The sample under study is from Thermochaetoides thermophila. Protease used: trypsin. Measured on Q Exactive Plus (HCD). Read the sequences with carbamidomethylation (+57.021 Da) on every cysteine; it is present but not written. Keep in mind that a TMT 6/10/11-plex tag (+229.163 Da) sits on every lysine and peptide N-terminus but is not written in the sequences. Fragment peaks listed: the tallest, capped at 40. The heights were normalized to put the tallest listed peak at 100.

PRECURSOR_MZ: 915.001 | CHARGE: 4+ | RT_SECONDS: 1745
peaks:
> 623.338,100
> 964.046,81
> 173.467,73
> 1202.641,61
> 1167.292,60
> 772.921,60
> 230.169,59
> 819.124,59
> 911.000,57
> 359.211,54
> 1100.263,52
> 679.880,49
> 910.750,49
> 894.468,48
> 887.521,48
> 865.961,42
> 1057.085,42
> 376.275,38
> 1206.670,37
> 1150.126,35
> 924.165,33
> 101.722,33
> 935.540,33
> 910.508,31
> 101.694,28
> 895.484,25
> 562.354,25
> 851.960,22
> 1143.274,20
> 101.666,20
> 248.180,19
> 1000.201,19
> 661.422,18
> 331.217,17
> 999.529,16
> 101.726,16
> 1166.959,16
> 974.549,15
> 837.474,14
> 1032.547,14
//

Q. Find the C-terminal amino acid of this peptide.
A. Lysine, symbol K.

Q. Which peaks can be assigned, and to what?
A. b7^2+ = 623.338 | y13^2+ = 964.046 | y8 = 1202.641 | b9^2+ = 772.921 | cleaved tag = 230.169 | b15^3+ = 819.124 | parent-17^4+ M+1 = 911.000 | b1 = 359.211 | y22^3+ = 1100.263 | b8^2+ = 679.880 | parent-17^4+ = 910.750 | b11^2+ = 894.468 | y5 = 887.521 | b10^2+ = 865.961 | y14^2+ = 1057.085 | y1 = 376.275 | y16^2+ = 1206.670 | y15^2+ = 1150.126 | b18^3+ = 924.165 | y12^2+ = 935.540 | parent-18^4+ = 910.508 | y2 = 562.354 | y3 = 661.422 | y3^2+ = 331.217 | b20^3+ = 999.529 | y6 = 974.549 | y10^2+ = 837.474 | b21^3+ = 1032.547

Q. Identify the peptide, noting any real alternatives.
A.
1. EPTSEKDIWWGPVNKPMSPEVWK - 99%